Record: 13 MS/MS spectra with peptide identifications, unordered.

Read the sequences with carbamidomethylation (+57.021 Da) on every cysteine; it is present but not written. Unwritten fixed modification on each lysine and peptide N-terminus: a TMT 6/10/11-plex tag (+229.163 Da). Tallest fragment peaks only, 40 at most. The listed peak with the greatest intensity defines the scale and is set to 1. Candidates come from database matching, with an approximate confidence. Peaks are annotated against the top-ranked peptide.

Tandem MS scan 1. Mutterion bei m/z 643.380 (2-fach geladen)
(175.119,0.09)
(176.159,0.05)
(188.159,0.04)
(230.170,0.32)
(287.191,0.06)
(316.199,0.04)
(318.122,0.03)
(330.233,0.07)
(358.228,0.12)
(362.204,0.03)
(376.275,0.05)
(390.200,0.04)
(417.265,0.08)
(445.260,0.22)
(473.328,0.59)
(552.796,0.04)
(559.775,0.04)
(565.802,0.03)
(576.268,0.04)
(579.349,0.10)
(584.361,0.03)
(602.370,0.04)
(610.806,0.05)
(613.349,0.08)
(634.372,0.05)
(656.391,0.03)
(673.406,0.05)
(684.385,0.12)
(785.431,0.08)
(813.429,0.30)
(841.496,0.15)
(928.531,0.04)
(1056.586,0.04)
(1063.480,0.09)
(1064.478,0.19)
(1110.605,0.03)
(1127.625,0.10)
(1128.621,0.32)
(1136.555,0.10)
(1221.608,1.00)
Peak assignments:
230.170: tag ion
287.191: b1
330.233: a2
358.228: b2
376.275: y1
417.265: a3
445.260: b3
473.328: y2
584.361: y3-H2O
602.370: y3
613.349: b5
634.372: prec-H2O(2+)
656.391: a6
673.406: y4
684.385: b6
785.431: a7
813.429: b7
841.496: y6
928.531: y7
Match: GASPAAEPK (99%)
Chemical formula: C51[13C]8H98N12[15N]2O17
Bonds covered: 7 of 8

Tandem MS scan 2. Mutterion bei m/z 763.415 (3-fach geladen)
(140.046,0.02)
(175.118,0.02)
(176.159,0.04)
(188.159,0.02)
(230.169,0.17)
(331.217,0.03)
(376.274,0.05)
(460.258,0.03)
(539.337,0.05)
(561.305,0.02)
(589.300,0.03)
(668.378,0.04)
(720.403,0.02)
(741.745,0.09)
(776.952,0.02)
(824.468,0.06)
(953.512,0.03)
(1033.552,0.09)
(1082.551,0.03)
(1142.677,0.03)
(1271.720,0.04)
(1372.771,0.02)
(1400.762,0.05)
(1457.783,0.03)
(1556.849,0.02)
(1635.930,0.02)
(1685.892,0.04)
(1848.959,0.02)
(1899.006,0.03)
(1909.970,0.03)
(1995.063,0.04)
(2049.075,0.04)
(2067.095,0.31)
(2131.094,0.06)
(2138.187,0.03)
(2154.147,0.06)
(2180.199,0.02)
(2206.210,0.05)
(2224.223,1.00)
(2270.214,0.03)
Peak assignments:
230.169: tag ion
331.217: b1
376.274: y1
460.258: b2
539.337: y2
561.305: a3
589.300: b3
668.378: y3
720.403: y8(2+)
776.952: y9(2+)
824.468: y5
953.512: y6
1082.551: y7
1142.677: b6-CH4SO
1271.720: b7-CH4SO
1400.762: b8-CH4SO
1457.783: b9-CH4SO
1556.849: b10-CH4SO
1635.930: y10-CH4SO
1685.892: b11-CH4SO
1848.959: b12-CH4SO
Match: TEEM(ox)LKEEGVEYK (90%)
Chemical formula: C92[13C]12H169N18[15N]3O33S
Bonds covered: 11 of 12

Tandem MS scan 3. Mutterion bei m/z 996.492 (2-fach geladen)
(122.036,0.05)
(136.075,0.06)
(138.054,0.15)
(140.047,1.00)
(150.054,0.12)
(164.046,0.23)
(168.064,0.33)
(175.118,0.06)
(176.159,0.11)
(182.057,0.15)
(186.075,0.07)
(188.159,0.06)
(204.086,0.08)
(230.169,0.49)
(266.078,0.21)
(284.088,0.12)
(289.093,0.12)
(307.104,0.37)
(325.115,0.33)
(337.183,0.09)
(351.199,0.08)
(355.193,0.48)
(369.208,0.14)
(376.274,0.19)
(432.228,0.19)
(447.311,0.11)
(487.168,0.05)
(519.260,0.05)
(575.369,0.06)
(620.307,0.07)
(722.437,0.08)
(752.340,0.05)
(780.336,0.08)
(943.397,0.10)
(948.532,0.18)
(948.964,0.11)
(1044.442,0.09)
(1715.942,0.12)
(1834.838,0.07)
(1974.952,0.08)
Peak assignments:
136.075: imm(Y)
230.169: tag ion
376.274: y1
432.228: b2
447.311: y2
519.260: b3
575.369: y3
620.307: b4
722.437: y4
752.340: a5
780.336: b5
943.397: b6
948.532: y6
1044.442: b7
Match: SDSTCYTPEFQAK (99%)
Chemical formula: C81[13C]8H136N18[15N]2O29S
Bonds covered: 10 of 12

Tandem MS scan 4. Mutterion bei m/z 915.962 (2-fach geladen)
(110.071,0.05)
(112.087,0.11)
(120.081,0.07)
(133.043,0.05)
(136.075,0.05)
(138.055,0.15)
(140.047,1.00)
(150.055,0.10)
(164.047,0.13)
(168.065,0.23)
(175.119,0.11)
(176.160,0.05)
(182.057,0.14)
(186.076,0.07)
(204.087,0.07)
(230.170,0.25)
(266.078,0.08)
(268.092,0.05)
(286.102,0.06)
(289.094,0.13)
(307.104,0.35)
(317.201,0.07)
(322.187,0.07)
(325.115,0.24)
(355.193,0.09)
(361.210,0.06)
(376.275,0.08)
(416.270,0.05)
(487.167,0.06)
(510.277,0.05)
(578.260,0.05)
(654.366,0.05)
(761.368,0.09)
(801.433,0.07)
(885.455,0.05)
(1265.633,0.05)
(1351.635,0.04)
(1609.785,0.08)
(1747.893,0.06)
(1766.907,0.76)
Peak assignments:
112.087: imm(R-NH3)
120.081: imm(F)
175.119: y1
230.170: tag ion
317.201: b1
322.187: y2
416.270: b2
Match: SVSSVASESM(ox)LGEFR (90%)
Chemical formula: C74[13C]4H128N19[15N]O28S
Bonds covered: 4 of 14

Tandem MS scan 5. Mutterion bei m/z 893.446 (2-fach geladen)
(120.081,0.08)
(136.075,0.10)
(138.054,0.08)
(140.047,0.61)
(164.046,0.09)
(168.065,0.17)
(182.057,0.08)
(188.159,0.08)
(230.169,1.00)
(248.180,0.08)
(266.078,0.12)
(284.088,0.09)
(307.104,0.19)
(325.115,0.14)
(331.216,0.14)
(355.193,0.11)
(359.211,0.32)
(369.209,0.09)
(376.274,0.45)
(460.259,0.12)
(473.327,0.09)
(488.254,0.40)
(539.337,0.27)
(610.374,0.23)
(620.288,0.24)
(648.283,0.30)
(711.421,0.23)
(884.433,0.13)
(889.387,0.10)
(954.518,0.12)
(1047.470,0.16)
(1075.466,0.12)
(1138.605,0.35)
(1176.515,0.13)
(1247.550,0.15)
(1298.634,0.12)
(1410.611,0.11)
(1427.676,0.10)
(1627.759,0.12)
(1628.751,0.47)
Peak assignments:
136.075: imm(Y)
230.169: tag ion
331.216: a1
359.211: b1
376.274: y1
460.259: a2
488.254: b2
539.337: y2
610.374: y3
620.288: a3
648.283: b3
711.421: y4
884.433: prec-H2O(2+)
889.387: b6
954.518: y6
1047.470: a7
1075.466: b7
1138.605: y8
1176.515: b8
1247.550: b9
1298.634: y9
1410.611: b10
1427.676: y10
Match: EECPSGWTAYK (99%)
Chemical formula: C74[13C]8H122N16[15N]2O24S
Bonds covered: 9 of 10

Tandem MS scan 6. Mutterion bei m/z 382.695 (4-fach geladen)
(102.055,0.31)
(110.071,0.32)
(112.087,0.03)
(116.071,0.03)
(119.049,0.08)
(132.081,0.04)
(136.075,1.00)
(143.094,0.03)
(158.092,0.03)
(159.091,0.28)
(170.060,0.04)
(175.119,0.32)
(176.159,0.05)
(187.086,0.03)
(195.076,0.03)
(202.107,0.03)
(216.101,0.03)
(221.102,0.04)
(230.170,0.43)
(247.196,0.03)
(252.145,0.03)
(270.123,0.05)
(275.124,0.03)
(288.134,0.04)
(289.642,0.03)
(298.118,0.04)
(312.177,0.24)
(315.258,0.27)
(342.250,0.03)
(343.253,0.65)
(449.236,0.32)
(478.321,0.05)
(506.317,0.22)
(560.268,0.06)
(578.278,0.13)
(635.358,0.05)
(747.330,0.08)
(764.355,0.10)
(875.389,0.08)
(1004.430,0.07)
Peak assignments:
102.055: imm(E)
110.071: imm(H)
112.087: imm(R-NH3)
136.075: imm(Y)
158.092: y1-NH3
159.091: imm(W)
175.119: y1
230.170: tag ion
275.124: int. HH
289.642: y4(2+)
312.177: y2
315.258: a1
343.253: b1
449.236: y3
478.321: a2
506.317: b2
560.268: y4-H2O
578.278: y4
635.358: b3
747.330: y5-NH3
764.355: y5
875.389: y6-H2O
1004.430: y7-H2O
Match: LYEEWEHHR (99%)
Chemical formula: C67[13C]4H99N18[15N]O19
Bonds covered: 8 of 8

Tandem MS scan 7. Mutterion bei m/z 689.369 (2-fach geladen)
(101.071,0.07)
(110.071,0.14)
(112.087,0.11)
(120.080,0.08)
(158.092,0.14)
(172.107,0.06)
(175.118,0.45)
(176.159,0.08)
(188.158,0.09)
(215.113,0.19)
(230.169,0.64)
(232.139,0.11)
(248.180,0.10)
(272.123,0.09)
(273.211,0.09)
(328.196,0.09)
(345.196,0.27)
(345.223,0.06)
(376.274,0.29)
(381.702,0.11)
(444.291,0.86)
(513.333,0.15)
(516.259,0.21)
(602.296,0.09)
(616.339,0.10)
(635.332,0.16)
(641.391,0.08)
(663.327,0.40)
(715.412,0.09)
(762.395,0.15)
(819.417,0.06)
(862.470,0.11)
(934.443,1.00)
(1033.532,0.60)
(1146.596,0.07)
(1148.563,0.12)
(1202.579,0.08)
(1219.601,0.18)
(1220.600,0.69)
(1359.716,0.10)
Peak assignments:
112.087: imm(R-NH3)
120.080: imm(F)
158.092: y1-NH3
175.118: y1
215.113: y2-NH3
230.169: tag ion
232.139: y2
272.123: int. VGD
328.196: y3-NH3
345.196: b1
345.223: y3
444.291: y4
516.259: b3
616.339: y6
635.332: a4
663.327: b4
715.412: y7
762.395: b5
819.417: b6
862.470: y8
934.443: b7
1146.596: b9
Match: DGNFVGDVIGR (99%)
Chemical formula: C57[13C]4H97N16[15N]O19
Bonds covered: 9 of 10

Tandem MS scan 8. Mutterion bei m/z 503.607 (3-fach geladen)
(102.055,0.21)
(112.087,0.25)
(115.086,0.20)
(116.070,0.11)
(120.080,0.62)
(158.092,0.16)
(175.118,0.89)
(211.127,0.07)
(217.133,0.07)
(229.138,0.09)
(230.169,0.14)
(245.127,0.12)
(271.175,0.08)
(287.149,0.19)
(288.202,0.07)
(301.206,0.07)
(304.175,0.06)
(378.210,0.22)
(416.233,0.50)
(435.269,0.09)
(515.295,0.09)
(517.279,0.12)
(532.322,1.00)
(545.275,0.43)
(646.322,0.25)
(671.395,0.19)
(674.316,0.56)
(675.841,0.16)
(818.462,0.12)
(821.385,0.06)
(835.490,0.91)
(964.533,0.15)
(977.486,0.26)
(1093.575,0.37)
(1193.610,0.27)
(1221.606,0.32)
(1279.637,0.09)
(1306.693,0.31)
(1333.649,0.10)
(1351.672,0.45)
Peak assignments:
102.055: imm(E)
112.087: imm(R-NH3)
120.080: imm(F)
158.092: y1-NH3
175.118: y1
217.133: int. PF-CO
230.169: tag ion
245.127: int. PF
271.175: y2-NH3
288.202: y2
301.206: b1
304.175: int. FR
416.233: b2
435.269: y3
515.295: y4-NH3
517.279: a3
532.322: y4
545.275: b3
646.322: a4
671.395: y5-NH3
674.316: b4
818.462: y6-NH3
821.385: b5
835.490: y6
964.533: y7
977.486: b6
1093.575: y8
1193.610: a8
1221.606: b8
Match: ADEEFRPFIR (99%)
Chemical formula: C66[13C]4H106N17[15N]O19
Bonds covered: 9 of 9

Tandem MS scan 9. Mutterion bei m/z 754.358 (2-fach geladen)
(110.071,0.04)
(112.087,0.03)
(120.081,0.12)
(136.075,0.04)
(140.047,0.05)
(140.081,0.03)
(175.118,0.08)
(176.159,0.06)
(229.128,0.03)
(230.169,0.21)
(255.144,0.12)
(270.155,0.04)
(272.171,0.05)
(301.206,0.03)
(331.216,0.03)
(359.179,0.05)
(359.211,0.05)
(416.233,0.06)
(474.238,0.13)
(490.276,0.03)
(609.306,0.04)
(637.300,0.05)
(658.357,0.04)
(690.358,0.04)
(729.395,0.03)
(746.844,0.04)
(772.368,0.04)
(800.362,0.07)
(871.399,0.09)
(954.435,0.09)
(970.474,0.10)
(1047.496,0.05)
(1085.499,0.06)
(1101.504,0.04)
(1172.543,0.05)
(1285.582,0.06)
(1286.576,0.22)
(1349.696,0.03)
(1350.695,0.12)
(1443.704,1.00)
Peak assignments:
112.087: imm(R-NH3)
120.081: imm(F)
136.075: imm(Y)
175.118: y1
230.169: tag ion
255.144: y2-NH3
272.171: y2
331.216: a1
359.211: b1
474.238: b2
490.276: y4
609.306: a3
637.300: b3
772.368: a4
800.362: b4
871.399: b5
954.435: b6-CH4SO
970.474: y8-CH4SO
1085.499: y9-CH4SO
1101.504: b7-CH4SO
1172.543: b8-CH4SO
Match: EDYYAM(ox)FAPR (99%)
Chemical formula: C66[13C]4H99N14[15N]O20S
Bonds covered: 8 of 9

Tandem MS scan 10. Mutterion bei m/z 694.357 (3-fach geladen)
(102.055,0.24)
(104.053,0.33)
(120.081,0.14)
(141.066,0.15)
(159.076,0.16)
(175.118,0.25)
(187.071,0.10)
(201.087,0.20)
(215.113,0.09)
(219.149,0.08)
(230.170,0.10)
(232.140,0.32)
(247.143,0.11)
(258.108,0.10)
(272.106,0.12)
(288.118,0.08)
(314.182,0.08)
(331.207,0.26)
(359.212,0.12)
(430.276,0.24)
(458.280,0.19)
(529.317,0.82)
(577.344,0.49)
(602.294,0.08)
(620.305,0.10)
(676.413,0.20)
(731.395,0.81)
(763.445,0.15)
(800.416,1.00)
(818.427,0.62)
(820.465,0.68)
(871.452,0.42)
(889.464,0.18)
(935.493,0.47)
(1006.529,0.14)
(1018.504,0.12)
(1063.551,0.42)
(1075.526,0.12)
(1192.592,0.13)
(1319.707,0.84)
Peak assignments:
102.055: imm(E)
104.053: imm(M)
120.081: imm(F)
141.066: int. AS-H2O
159.076: int. AS
175.118: y1
187.071: int. EG
201.087: int. AE
215.113: y2-NH3
219.149: int. VF-CO
230.170: tag ion
232.140: y2
247.143: int. VF
258.108: int. AEG
288.118: int. SAE
314.182: y3-NH3
331.207: y3
359.212: b1
430.276: y4
458.280: b2
529.317: b3
577.344: y5
676.413: y6
731.395: b5
763.445: y7
800.416: b6-H2O
818.427: b6
820.465: y8
871.452: b7-H2O
889.464: b7
935.493: y9
1006.529: y10
1018.504: b8
1063.551: y11
1075.526: b9
1192.592: y12
Match: EVAMASAEGADGSVFVVGR (99%)
Chemical formula: C86[13C]4H146N23[15N]O30S
Bonds covered: 17 of 18

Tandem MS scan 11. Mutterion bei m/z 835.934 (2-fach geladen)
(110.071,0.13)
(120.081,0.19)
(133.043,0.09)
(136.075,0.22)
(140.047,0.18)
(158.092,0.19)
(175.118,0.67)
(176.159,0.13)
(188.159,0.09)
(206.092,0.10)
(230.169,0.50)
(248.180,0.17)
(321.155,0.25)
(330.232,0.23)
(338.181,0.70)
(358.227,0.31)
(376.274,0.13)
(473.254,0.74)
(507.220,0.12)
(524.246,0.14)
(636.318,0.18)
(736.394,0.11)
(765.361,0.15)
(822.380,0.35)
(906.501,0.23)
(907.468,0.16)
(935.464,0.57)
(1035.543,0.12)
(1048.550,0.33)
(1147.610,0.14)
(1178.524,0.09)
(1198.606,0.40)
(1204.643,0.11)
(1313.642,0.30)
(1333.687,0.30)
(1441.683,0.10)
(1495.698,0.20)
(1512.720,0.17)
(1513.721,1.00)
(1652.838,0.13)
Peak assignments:
136.075: imm(Y)
158.092: y1-NH3
175.118: y1
230.169: tag ion
321.155: y2-NH3
330.232: a1
338.181: y2
358.227: b1
473.254: b2
507.220: y4-NH3
524.246: y4
636.318: b3
736.394: y6
765.361: b4
822.380: b5
906.501: y8
907.468: a6
935.464: b6
1035.543: y9
1048.550: b7
1147.610: b8
1198.606: y10
1204.643: b9
1313.642: y11
1333.687: b10
Match: QDYEGIIVGEYR (99%)
Chemical formula: C72[13C]4H116N17[15N]O24
Bonds covered: 11 of 11

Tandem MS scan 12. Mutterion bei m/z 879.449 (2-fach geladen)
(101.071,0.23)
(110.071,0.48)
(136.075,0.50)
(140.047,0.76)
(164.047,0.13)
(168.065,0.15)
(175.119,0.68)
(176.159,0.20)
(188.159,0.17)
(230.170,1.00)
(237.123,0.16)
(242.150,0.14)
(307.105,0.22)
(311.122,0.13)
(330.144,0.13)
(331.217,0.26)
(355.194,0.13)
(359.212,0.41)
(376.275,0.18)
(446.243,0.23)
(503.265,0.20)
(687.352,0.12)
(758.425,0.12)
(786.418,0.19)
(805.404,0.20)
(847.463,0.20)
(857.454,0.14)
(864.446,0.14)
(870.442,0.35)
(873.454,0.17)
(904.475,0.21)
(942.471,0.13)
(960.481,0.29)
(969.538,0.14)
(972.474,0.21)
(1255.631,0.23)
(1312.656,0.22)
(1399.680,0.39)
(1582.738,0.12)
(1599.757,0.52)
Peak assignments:
136.075: imm(Y)
175.119: y1
230.170: tag ion
331.217: a1
359.212: b1
446.243: b2
503.265: b3
687.352: b5
758.425: a6
786.418: b6
870.442: prec-H2O(2+)
873.454: b7
942.471: b8-H2O
960.481: b8
972.474: y8
1255.631: y11
1312.656: y12
1399.680: y13
Match: ESGPSVSSPYSYIR (99%)
Chemical formula: C75[13C]4H121N18[15N]O26
Bonds covered: 8 of 13

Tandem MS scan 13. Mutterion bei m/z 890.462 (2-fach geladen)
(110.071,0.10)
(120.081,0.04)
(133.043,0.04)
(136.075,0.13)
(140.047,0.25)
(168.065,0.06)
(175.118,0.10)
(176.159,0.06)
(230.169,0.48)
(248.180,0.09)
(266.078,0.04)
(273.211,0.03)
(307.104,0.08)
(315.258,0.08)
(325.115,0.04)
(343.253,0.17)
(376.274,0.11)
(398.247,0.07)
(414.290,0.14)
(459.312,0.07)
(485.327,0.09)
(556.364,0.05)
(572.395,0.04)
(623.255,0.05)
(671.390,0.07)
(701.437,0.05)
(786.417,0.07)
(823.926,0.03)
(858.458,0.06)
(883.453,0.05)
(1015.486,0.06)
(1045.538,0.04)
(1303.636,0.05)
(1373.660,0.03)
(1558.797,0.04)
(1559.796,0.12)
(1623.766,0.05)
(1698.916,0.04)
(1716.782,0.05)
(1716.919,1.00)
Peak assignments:
230.169: tag ion
315.258: a1
343.253: b1
376.274: y1
414.290: b2
459.312: y2-CH4SO
485.327: b3
556.364: b4
572.395: y3-CH4SO
671.390: b5
701.437: y4-CH4SO
786.417: b6
858.458: prec-CH4SO(2+)
1015.486: b8
1045.538: y7-CH4SO
Match: LAAADDNDELM(ox)K (99%)
Chemical formula: C69[13C]8H128N16[15N]2O27S
Bonds covered: 8 of 11

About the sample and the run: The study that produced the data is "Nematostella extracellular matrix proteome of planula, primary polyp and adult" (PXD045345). Origin (species): Nematostella vectensis. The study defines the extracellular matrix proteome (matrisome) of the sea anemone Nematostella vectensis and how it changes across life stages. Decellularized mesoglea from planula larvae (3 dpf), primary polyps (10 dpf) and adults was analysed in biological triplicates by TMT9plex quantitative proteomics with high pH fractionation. Cleaved with trypsin. MS used: Q Exactive.